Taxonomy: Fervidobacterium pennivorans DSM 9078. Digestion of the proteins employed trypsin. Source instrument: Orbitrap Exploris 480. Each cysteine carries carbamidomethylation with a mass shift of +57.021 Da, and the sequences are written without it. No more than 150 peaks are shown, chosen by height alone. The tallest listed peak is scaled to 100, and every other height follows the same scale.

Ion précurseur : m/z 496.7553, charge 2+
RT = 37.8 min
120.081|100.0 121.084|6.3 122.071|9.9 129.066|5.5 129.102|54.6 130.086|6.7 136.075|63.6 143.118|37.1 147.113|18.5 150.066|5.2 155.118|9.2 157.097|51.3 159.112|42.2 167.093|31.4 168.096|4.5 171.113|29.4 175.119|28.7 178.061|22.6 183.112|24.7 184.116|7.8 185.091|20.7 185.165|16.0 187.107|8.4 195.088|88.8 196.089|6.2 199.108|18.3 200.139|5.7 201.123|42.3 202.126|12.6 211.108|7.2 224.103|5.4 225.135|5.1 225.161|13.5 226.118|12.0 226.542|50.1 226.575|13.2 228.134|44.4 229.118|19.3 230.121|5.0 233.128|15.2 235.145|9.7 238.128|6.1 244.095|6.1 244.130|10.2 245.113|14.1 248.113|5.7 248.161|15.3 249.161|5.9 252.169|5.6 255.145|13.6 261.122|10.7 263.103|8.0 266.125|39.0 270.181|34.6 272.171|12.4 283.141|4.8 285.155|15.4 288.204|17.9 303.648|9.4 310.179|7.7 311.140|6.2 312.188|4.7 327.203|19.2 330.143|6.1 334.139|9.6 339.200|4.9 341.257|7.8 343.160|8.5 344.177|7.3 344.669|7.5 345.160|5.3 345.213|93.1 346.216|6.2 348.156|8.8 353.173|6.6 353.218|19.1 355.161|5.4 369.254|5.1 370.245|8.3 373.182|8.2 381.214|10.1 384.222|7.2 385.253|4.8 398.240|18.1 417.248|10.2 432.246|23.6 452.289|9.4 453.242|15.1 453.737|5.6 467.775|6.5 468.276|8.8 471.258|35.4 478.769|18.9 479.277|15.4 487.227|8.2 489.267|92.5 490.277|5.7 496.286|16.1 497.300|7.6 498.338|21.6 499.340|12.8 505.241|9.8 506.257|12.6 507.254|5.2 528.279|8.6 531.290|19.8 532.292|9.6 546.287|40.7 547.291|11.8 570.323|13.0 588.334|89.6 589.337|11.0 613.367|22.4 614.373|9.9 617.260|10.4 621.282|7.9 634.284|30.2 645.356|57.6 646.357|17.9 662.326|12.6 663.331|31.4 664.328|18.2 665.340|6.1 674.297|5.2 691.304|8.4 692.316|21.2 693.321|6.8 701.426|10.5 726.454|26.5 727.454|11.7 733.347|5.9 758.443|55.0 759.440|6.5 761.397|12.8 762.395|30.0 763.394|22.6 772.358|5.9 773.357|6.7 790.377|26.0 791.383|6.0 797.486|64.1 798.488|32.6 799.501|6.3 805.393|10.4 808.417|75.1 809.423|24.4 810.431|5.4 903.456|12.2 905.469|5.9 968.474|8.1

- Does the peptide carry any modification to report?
  Nope.

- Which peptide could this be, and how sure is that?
  1. SPYVEELR: 99%

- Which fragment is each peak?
  imm. Y 136.075
a2 157.097
y1 175.119
b2 185.091
y2 288.204
b3-H2O 330.143
b3 348.156
y3 417.248
y7++ 453.242
y4-H2O 528.279
y4 546.287
y4 iso1 547.291
y5 645.356
y5 iso1 646.357
y6 808.417
y6 iso1 809.423
y6 iso2 810.431
y7 905.469
Probably co-isolated: FDKNEVGLVGSPTK (3+), giving y1 147.113, y2 248.161, b2 263.103, y3 345.213, y4 432.246, y5 489.267, b4 505.241, y6 588.334, b5 634.284, b6 733.347, y8 758.443, b7 790.377, b8 903.456